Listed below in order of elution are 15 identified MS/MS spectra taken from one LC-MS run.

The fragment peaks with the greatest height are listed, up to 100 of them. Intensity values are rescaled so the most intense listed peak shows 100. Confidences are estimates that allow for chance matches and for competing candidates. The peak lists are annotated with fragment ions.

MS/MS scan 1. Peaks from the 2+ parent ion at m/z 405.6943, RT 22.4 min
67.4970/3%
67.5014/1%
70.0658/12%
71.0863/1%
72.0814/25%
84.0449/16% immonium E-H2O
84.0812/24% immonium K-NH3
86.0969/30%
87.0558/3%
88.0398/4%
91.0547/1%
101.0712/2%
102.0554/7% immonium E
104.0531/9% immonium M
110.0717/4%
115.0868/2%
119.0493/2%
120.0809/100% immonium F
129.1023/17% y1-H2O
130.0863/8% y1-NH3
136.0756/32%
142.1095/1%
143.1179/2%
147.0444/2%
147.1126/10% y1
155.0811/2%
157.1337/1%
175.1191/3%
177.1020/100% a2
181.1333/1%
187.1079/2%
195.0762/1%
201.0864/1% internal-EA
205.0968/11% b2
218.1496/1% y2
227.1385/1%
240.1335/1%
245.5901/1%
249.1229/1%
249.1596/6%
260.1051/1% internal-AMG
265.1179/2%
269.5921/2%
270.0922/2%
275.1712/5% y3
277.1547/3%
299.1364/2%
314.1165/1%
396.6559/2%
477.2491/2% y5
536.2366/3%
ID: GFEAMGAK
Confidence in the match: 0.98
Mods: none
Intensity explained: 66%

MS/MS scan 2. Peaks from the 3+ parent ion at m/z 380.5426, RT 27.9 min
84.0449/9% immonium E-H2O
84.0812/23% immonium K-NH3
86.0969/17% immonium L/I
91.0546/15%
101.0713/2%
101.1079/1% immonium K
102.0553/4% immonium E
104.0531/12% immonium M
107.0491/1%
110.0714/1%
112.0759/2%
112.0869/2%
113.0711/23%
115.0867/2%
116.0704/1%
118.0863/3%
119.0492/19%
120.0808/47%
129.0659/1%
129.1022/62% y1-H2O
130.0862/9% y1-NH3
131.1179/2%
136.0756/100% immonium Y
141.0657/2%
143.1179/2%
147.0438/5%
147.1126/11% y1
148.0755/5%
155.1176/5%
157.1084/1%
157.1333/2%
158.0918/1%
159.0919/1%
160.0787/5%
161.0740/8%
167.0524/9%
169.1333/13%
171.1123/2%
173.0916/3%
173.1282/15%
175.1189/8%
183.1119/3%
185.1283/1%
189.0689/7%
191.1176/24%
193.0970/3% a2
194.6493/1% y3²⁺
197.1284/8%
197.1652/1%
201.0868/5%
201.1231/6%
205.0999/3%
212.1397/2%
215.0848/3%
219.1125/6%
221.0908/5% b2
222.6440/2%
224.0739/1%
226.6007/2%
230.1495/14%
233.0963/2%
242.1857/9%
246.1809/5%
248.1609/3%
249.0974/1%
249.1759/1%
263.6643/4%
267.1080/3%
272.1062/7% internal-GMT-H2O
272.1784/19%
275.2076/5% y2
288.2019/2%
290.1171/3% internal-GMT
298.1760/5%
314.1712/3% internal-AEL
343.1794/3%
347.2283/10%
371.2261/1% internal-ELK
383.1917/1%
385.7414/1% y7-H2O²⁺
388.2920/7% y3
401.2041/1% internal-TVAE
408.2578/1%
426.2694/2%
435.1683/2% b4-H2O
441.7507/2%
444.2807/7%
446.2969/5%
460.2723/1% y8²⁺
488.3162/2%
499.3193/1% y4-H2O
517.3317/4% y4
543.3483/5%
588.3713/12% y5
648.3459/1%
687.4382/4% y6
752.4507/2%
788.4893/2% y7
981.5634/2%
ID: YGMTVAELKK
Confidence in the match: 0.99
Mods: none
Intensity explained: 44%

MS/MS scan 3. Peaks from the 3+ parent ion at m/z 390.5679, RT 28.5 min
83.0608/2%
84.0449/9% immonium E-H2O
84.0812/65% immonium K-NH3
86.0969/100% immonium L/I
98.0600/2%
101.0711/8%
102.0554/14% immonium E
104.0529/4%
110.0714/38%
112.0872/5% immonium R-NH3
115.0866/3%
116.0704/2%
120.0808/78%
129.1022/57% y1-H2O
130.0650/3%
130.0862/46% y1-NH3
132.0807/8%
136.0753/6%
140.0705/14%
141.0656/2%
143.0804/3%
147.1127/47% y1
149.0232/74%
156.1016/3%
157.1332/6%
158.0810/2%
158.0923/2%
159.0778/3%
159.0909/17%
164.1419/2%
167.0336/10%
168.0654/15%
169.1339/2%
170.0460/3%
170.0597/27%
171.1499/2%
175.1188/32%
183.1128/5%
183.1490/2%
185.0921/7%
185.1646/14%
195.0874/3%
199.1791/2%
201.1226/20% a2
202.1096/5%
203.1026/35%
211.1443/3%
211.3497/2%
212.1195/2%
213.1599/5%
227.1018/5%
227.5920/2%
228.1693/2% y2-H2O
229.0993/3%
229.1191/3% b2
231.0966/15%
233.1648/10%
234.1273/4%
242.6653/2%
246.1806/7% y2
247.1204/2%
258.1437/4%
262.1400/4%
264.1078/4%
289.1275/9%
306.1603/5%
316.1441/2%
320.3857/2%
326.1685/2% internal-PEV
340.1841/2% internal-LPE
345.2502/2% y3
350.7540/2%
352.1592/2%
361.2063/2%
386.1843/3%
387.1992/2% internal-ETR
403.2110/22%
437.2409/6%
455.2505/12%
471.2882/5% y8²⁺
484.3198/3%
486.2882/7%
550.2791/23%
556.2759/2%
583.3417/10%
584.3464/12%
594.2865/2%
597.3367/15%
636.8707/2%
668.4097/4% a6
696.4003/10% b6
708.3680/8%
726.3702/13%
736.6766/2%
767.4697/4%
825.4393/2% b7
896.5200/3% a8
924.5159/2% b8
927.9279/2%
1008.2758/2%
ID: VETRLPEVVK
Confidence in the match: 0.98
Mods: none
Intensity explained: 37%

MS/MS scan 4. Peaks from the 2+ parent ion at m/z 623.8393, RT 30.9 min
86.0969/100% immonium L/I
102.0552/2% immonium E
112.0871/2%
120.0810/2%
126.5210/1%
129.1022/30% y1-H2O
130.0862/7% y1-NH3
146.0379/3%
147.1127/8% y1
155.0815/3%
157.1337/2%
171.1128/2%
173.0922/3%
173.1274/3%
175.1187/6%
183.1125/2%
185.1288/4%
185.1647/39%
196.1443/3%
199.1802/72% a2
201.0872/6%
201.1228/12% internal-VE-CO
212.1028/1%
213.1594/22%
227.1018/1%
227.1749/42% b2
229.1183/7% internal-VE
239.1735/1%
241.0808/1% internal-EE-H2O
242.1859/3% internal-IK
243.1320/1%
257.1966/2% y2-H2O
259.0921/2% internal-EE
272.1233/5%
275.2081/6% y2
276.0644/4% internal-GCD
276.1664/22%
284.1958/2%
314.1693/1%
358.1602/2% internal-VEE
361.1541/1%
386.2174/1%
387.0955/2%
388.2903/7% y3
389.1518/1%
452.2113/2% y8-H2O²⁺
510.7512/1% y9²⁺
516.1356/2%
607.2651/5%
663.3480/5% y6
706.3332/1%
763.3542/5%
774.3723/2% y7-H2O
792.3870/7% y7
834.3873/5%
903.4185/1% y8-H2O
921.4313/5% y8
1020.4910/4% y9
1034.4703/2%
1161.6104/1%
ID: LLVEEGCDIKK
Confidence in the match: 0.99
Mods: none
Intensity explained: 67%
Probable co-eluting peptide: VLAEAGVSEDTR [z=2] - 175.1187 is y1, 213.1594 is b2, 276.1664 is y2, 284.1958 is b3, 607.2651 is y5, 706.3332 is y6, 763.3542 is y7, 834.3873 is y8, 1034.4703 is y10

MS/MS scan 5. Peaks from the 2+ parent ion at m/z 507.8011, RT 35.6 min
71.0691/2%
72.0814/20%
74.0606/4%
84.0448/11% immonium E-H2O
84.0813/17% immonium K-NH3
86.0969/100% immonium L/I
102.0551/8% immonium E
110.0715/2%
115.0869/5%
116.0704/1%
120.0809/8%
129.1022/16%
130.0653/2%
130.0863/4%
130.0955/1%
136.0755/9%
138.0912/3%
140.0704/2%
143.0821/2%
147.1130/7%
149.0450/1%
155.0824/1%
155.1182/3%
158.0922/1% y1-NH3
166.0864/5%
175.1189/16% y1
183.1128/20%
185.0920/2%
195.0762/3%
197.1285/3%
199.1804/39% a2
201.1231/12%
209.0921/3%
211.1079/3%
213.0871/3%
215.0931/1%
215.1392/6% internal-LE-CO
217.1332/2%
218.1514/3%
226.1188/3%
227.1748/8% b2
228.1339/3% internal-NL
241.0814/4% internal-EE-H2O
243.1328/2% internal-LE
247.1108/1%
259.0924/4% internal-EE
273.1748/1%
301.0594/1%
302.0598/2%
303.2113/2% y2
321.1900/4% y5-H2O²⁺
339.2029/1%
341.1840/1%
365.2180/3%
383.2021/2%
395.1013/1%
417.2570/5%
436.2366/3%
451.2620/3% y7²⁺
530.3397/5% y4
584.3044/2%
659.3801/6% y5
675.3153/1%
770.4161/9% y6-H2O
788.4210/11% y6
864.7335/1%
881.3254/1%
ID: ILEENLKR
Confidence in the match: 0.99
Mods: none
Intensity explained: 59%

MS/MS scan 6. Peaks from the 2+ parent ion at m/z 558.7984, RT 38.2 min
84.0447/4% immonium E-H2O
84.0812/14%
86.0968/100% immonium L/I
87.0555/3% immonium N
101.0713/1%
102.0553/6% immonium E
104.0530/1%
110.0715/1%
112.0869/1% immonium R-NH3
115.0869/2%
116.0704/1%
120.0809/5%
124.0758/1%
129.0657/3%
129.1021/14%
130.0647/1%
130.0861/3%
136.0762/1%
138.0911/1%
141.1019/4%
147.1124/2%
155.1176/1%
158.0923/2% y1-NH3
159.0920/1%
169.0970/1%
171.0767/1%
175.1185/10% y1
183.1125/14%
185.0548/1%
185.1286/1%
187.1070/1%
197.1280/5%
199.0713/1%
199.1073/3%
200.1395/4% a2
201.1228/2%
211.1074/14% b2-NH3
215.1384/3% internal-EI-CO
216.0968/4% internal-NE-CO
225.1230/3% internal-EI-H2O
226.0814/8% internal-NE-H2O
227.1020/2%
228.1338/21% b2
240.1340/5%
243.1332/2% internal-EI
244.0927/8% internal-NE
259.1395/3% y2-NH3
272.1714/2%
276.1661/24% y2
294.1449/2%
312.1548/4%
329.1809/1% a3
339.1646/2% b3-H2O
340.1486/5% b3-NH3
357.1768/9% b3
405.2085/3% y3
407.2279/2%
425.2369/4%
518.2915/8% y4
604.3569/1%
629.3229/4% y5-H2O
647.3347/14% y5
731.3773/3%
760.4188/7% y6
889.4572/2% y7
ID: INEIELETR
Confidence in the match: 0.99
Mods: none
Intensity explained: 70%

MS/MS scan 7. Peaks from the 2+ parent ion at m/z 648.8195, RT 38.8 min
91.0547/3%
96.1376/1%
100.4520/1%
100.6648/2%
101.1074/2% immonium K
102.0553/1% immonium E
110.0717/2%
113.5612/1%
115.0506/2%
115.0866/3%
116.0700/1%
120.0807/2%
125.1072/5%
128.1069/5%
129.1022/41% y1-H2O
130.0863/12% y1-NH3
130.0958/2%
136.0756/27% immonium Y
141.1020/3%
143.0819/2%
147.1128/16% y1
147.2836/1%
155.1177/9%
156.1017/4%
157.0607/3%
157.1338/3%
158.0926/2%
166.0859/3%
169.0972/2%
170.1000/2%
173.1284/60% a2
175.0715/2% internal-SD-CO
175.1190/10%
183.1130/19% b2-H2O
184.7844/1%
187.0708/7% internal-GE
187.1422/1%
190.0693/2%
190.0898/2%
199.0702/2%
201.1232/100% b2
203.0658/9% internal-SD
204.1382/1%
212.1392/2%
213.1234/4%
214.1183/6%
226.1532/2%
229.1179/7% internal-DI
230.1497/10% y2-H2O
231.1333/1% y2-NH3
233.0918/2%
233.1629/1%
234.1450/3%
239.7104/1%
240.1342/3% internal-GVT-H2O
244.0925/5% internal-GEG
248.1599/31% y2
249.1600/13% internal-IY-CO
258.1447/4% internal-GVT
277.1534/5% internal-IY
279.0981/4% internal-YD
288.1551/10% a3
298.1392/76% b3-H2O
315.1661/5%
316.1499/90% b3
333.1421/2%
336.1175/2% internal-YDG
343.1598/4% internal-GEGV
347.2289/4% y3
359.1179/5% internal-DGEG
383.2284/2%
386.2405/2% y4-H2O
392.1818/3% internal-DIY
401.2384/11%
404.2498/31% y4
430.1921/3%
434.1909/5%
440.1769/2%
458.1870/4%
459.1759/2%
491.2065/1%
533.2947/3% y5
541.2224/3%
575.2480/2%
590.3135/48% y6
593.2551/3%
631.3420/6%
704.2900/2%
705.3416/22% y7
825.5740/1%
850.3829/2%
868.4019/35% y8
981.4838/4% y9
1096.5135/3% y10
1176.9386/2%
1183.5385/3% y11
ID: ISDIYDGEGVTK
Confidence in the match: 0.99
Mods: none
Intensity explained: 82%

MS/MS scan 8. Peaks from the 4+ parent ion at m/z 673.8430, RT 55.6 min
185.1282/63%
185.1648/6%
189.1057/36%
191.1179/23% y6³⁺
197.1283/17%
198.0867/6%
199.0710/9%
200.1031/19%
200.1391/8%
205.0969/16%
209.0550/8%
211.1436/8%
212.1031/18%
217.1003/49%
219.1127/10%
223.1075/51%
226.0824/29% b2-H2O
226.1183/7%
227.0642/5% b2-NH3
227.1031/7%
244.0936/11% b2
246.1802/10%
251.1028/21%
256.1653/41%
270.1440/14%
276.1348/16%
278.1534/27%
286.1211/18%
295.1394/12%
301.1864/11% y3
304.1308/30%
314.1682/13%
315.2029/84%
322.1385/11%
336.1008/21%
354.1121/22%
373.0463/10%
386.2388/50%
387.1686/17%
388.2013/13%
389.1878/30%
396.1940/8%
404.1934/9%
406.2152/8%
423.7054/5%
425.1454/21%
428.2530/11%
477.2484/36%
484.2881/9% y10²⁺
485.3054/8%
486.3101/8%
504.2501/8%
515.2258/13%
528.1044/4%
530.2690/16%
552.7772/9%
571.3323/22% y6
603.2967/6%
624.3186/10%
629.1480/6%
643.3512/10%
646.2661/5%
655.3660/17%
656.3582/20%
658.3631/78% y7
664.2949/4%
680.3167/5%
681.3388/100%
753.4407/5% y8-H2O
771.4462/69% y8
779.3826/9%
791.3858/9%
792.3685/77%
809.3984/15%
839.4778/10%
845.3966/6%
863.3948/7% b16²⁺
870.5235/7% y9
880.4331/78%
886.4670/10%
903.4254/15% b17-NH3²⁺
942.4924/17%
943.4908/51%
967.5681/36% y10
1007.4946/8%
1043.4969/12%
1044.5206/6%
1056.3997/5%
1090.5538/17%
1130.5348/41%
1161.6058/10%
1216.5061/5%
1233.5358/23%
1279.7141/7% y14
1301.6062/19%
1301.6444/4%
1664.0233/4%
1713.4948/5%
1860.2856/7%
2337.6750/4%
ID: ENYPNMTVHVVEPAGSPVLSGGRPGK
Confidence in the match: 0.90
Mods: none
Intensity explained: 17%
Probable co-eluting peptide: ICSYAQGFAQMK [z=2] - 217.1003 is b2, 278.1534 is y2, 304.1308 is b3, 406.2152 is y3, 477.2484 is y4, 624.3186 is y5, 681.3388 is y6, 809.3984 is y7, 880.4331 is y8, 1043.4969 is y9, 1130.5348 is y10, 1233.5358 is y11

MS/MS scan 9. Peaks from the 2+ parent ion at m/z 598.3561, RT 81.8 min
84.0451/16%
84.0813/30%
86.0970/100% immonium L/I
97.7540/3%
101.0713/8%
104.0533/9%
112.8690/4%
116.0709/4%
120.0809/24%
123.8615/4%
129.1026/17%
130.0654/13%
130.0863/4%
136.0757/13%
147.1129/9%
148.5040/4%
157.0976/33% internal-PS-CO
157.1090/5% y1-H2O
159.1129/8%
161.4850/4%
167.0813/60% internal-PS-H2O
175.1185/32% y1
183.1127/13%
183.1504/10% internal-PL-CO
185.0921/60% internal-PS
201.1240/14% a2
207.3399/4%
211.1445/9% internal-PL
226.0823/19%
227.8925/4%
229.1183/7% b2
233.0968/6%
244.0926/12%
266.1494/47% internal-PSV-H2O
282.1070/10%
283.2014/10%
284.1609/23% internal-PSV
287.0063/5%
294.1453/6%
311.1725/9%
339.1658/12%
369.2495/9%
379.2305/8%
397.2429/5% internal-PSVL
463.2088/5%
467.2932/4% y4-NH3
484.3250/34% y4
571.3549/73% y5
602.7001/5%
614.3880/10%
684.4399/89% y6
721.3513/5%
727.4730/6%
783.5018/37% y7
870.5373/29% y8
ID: IDPSVLSPLVR
Confidence in the match: 0.99
Mods: none
Intensity explained: 67%

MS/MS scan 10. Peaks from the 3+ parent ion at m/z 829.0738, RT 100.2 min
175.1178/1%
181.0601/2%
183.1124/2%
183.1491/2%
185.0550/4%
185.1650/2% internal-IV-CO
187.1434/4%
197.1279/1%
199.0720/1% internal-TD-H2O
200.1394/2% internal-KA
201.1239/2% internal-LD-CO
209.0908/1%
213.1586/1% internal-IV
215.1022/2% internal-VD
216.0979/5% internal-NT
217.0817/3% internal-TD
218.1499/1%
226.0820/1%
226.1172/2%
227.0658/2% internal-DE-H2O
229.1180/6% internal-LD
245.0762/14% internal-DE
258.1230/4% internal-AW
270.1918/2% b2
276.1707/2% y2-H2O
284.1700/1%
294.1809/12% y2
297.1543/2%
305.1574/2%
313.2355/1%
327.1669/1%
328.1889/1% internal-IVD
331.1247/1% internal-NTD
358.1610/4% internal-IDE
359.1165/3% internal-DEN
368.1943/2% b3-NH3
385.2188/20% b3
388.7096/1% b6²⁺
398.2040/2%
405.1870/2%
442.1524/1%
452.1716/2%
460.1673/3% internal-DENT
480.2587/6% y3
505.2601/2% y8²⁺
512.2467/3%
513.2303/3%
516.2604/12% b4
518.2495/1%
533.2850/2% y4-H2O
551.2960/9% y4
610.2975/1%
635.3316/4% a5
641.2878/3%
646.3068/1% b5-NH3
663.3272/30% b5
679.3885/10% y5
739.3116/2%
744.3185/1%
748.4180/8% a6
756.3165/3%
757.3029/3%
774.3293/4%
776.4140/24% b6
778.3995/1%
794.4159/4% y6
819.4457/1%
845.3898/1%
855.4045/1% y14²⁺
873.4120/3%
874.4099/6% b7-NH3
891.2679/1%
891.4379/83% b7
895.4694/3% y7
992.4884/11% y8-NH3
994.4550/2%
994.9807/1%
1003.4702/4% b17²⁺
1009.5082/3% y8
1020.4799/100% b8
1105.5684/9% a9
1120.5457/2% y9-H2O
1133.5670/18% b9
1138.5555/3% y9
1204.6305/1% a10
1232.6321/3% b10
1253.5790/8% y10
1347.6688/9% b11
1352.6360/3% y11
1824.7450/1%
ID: RLDMFIDEIVDENTDKAWFK
Confidence in the match: 0.99
Mods: none
Intensity explained: 87%

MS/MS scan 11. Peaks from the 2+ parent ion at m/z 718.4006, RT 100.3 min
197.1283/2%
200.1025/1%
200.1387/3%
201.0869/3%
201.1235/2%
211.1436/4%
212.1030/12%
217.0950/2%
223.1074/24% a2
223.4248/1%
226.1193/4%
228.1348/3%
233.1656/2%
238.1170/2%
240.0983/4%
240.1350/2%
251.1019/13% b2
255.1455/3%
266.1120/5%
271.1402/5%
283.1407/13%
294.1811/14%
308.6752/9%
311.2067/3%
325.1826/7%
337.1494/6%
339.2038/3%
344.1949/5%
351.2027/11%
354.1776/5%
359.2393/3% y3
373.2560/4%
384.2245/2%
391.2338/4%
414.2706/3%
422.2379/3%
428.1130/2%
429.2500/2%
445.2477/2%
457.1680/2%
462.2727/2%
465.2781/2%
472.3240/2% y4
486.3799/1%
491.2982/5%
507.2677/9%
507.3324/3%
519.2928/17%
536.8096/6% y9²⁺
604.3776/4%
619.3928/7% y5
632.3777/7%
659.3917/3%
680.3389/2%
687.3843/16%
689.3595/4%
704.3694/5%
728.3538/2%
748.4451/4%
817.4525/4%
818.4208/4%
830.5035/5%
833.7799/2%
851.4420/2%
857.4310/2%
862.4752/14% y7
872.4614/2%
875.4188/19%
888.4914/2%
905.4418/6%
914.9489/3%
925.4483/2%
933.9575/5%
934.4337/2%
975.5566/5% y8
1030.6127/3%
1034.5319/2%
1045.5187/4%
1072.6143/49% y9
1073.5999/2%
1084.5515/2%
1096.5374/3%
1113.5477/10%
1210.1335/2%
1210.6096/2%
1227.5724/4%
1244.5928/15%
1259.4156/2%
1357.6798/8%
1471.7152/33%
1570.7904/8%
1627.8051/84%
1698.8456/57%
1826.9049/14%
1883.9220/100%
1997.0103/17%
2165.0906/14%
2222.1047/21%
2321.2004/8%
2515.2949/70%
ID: SYIPLNEFLALR
Confidence in the match: 0.90
Mods: none
Intensity explained: 14%
Probable co-eluting peptide: MSGVDAIIFTAGIGENSDVVR [z=3] - 373.2560 is y3, 689.3595 is y6, 875.4188 is y8, 1045.5187 is y10

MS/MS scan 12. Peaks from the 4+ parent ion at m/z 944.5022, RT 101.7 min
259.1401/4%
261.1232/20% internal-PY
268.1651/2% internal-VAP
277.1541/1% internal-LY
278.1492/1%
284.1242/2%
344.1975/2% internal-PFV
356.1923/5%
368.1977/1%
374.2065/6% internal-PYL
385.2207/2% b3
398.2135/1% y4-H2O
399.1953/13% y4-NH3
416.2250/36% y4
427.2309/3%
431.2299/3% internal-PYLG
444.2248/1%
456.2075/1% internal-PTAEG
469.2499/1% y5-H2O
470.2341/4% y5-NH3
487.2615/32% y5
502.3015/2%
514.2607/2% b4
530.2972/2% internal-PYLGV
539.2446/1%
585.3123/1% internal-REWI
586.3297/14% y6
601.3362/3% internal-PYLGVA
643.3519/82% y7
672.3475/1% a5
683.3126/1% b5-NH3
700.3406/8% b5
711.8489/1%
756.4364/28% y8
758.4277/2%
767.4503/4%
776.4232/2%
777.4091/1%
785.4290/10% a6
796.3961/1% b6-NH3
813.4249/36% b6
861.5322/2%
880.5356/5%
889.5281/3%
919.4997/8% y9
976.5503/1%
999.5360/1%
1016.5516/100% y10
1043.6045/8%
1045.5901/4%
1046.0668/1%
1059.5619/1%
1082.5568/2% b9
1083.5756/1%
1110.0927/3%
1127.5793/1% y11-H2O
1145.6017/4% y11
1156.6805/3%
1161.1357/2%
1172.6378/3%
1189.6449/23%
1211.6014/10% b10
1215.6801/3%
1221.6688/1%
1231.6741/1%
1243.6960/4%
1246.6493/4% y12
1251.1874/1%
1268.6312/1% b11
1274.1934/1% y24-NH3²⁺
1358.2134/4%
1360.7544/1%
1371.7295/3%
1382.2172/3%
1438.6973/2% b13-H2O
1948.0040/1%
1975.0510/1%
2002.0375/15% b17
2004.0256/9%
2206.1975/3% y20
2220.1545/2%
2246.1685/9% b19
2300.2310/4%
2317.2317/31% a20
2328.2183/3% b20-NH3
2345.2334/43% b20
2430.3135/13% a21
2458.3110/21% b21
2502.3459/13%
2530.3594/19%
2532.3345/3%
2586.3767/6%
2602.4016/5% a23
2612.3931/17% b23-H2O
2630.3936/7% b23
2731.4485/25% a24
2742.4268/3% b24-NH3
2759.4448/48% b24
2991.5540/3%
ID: IDREWIPTAEGTSLYIRPFVIATEPYLGVAPSGR
Confidence in the match: 0.99
Mods: none
Intensity explained: 80%

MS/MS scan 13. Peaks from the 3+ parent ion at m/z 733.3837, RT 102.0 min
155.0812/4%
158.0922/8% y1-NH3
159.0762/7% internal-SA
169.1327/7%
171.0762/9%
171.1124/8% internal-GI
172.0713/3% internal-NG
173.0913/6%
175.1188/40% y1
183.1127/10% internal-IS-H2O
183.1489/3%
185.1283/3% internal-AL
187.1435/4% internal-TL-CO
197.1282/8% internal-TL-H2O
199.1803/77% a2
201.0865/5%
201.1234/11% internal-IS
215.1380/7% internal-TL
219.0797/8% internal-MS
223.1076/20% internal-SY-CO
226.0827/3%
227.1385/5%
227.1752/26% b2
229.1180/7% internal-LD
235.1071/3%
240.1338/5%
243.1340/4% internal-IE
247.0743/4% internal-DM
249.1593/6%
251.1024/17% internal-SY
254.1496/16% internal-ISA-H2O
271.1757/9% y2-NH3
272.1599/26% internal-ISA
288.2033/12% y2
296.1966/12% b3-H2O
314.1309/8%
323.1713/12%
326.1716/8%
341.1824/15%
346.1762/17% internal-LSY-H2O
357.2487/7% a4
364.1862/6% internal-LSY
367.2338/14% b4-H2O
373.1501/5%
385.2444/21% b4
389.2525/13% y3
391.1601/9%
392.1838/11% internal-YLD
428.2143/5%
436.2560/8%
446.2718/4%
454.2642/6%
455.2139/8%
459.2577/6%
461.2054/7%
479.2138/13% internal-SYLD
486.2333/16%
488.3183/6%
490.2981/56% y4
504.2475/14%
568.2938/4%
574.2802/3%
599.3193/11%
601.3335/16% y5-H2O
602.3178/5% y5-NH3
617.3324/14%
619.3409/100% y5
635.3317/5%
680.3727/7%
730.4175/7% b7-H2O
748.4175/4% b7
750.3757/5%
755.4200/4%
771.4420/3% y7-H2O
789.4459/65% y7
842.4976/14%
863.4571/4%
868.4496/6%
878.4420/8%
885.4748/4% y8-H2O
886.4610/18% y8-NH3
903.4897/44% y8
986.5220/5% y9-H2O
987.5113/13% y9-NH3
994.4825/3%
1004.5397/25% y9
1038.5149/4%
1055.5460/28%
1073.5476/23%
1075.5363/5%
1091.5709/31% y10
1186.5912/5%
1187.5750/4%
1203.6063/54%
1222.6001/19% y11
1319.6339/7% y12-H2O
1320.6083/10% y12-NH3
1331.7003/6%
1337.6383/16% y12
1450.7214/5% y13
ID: IISALSYLDMSTNGIETTLR
Confidence in the match: 0.99
Mods: none
Intensity explained: 69%

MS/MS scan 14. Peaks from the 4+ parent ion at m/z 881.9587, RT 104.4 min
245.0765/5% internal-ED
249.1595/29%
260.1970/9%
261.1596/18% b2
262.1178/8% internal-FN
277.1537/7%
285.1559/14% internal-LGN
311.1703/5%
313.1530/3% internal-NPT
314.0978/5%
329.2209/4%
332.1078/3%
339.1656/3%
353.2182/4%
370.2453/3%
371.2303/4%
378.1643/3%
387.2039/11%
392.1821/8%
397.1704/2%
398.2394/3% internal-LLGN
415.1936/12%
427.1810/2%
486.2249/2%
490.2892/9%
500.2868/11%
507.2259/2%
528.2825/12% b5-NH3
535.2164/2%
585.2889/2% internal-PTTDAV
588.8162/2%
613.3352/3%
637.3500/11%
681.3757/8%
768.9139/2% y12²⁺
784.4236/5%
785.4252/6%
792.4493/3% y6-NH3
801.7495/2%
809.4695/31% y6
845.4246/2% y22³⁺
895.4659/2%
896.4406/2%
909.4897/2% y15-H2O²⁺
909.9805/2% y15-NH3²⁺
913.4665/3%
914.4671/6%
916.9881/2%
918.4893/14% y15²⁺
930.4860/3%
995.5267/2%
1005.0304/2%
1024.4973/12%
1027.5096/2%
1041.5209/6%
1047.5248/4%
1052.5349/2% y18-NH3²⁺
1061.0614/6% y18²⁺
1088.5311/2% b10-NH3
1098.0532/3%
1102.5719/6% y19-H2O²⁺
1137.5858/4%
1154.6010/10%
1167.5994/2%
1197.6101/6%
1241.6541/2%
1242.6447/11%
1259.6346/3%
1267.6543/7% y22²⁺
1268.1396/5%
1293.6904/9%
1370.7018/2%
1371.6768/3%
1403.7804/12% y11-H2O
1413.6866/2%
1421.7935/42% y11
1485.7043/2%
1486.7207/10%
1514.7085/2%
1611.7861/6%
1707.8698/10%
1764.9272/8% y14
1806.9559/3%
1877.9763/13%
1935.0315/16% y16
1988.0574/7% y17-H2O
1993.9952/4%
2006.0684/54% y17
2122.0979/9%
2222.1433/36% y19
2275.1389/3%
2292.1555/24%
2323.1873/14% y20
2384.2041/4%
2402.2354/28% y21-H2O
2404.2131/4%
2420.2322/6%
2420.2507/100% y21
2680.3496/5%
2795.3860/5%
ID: FLLGNLADFNPTTDAVAVEDLREVDRYMLVK
Confidence in the match: 0.90
Mods: none
Intensity explained: 54%

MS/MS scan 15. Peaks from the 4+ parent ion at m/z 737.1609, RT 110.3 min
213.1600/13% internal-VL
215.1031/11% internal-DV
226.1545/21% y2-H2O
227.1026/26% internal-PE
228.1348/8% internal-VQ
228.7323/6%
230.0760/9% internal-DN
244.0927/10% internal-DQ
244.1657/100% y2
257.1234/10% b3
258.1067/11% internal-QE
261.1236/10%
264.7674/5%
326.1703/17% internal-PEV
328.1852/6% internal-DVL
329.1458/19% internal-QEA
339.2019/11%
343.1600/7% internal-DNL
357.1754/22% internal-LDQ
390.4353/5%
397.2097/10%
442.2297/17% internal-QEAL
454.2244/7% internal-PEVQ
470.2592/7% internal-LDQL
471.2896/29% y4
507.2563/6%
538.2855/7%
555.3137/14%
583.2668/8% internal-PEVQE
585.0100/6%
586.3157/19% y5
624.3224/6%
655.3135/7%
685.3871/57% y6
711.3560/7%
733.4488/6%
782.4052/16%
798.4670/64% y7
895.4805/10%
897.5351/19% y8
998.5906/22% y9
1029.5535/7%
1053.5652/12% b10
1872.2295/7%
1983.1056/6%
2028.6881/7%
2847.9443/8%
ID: GQADVLDQLLKPEVQEALTVLVDNLPK
Confidence in the match: 0.90
Mods: none
Intensity explained: 77%

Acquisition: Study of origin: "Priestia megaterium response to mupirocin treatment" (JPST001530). Sample from Priestia megaterium NBRC 15308 = ATCC 14581. Proteomic analysis of Priestia megaterium cells on a Q Exactive mass spectrometer. The sample: strain: NBRC 15308 (ATCC 14581). Proteolysis was carried out with trypsin. Instrument = Q Exactive.